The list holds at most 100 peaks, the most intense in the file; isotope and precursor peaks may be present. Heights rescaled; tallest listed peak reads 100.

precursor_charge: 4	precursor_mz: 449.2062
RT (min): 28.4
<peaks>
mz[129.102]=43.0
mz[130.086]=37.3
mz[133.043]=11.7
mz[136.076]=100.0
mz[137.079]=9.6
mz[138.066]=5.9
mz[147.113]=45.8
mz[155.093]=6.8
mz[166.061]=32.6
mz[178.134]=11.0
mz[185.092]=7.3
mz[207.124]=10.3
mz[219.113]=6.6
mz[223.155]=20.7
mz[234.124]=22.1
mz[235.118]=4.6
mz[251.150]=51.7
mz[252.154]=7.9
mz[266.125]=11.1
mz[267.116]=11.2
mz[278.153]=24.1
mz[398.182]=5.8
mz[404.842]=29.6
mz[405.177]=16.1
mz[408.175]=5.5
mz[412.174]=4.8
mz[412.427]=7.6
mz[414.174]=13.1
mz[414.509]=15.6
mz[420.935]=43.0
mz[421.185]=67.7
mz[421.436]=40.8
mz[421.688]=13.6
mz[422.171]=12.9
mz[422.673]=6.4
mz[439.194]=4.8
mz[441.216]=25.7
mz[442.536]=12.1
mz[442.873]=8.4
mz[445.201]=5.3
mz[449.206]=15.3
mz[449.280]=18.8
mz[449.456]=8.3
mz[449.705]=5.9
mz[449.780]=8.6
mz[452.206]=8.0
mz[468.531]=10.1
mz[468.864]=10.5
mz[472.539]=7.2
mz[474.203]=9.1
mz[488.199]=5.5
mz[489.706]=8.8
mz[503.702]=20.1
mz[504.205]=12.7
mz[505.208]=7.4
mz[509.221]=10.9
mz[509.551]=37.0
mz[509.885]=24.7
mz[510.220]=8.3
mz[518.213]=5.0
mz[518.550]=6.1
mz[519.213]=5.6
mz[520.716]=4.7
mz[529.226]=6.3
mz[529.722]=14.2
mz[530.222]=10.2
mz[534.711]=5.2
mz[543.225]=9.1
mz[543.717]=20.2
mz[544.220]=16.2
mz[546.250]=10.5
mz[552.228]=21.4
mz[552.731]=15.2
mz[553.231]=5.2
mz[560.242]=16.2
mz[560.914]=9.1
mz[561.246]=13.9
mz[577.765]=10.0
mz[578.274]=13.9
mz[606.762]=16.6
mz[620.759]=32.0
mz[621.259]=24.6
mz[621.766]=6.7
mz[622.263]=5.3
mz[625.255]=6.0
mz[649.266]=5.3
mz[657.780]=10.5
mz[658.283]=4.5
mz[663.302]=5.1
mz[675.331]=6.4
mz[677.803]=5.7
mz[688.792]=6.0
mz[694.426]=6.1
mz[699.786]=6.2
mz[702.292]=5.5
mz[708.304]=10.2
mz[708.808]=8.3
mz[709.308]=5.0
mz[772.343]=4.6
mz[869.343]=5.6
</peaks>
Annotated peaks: 147.113 y1 +K; 278.153 y2 +M; 441.216 y3 +Y; 578.274 y4 +H; 675.331 y5 +P; 577.765 y8^2 +C[Carbamidomethyl]RY; 657.780 y9^2 +C[Carbamidomethyl]; 708.304 y10^2 +T; 472.539 y10^3; 560.914 y12^3 +HQ; 420.935 y12^4; 251.150 b2 +LH; 560.242 b8^2; 129.102 y1-18; 130.086 y1-17; 649.266 y9-17^2; 699.786 y10-17^2; 223.155 a2; 449.206 precursor^4; 398.182 int. YPH; 529.226 int. PHYM; 561.246 int. YPHY; 133.043 immonium C(cam); 136.076 immonium Y; 137.079 immonium Y 13C; 252.154 b2 13C; 421.185 y12^4 13C; 421.436 y12^4 13C2; 421.688 y12^4 13C3; 449.456 precursor^4 13C; 449.705 precursor^4 13C2; 658.283 y9^2 13C; 708.808 y10^2 13C; 709.308 y10^2 13C2
Best candidate: LHQTC[Carbamidomethyl]C[Carbamidomethyl]RYPHYMK
Confidence: 99%
Precursor error: -0.2 ppm | Share of listed intensity explained: 49% | Cleavages seen: 10 of 12 | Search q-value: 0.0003 | Measured neutral mass: 1792.796 Da | Residues the ladder does not order: C6-Y8

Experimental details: The sample was taken from Trichoplusia ni. Sample conditions: strain: High Five cells; material: purified recombinant human UBR4/KCMF1/CALM1 complex with copurified insect proteins; extract: HisTrap affinity and size-exclusion purification. Cleaved with trypsin. For these measurements the instrument was Orbitrap Exploris 480 and fragmentation was done by HCD.